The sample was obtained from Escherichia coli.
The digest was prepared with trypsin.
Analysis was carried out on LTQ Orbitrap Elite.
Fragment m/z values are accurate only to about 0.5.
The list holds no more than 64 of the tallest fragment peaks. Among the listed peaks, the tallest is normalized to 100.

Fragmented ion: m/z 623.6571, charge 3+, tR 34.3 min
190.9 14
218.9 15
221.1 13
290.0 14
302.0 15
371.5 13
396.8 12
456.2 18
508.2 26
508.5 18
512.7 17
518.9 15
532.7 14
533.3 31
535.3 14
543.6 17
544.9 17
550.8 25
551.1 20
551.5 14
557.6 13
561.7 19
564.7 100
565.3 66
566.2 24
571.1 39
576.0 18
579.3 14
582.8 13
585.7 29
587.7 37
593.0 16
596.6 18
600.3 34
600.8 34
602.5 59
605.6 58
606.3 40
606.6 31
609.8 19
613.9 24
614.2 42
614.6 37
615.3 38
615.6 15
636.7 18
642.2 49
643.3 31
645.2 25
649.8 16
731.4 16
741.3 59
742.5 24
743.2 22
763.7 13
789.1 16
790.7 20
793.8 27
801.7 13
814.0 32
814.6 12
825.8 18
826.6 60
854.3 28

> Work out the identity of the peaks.
b_5 or b_9^2 (508.2); b_10^2 (564.7); y_5 (571.1); b_11^2 (614.2); y_6 (642.2); b_6 (645.2); b_12^2 (649.8); y_7 (741.3); y_7+i (742.5); y_14^2 (790.7); y_15^2 (825.8)

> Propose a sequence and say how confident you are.
AFAAM(+15.99)HKELIVASSYSK
Confidence in the match: confident

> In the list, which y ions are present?
y5, y6, y7, y14 and y15.

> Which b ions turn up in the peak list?
b6, b10, b11 and b12.